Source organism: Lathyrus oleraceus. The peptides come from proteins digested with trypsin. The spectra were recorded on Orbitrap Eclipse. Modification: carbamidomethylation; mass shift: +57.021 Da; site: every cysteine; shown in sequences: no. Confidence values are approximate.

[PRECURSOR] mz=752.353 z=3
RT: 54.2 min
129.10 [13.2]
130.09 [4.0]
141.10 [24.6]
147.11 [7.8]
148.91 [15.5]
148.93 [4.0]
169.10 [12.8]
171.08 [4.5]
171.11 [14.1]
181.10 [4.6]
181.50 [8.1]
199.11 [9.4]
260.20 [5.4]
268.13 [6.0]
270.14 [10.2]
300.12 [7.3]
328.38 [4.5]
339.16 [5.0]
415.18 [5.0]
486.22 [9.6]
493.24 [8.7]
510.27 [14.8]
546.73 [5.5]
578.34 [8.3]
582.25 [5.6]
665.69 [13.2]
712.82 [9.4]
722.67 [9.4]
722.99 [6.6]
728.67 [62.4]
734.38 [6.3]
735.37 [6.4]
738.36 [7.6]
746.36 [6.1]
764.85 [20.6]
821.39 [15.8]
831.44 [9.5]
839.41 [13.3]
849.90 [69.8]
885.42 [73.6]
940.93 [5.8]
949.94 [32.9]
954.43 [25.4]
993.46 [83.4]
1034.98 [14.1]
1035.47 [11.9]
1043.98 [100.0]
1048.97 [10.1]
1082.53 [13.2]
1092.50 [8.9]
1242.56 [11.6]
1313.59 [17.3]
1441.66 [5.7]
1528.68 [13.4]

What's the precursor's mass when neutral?
2254.037 Da, from (m/z − 1.00728) × 3.

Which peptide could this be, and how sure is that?
APTSEAGLSQACKDTCFGNLK (0.99)

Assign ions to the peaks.
y1-H2O at 129.10 | y1-NH3 at 130.09 | a2 at 141.10 | y1 at 147.11 | b2 at 169.10 | int(GL) at 171.11 | int(PT-H2O) at 181.10 | int(PT) at 199.11 | y2 at 260.20 | b3 at 270.14 | b4-H2O at 339.16 | int(PTSE) at 415.18 | b5 at 486.22 | y5 at 578.34 | y12-NH3^2+ at 712.82 | y20^3+ at 728.67 | y6 at 738.36 | parent-H2O^3+ at 746.36 | y13^2+ at 764.85 | y14^2+ at 821.39 | y7 at 839.41 | y15^2+ at 849.90 | y16^2+ at 885.42 | y17-H2O^2+ at 940.93 | y17^2+ at 949.94 | y8 at 954.43 | y18^2+ at 993.46 | y19-H2O^2+ at 1034.98 | y19-NH3^2+ at 1035.47 | y19^2+ at 1043.98 | y9 at 1082.53 | y20^2+ at 1092.50 | y10 at 1242.56 | y11 at 1313.59 | y12 at 1441.66 | y13 at 1528.68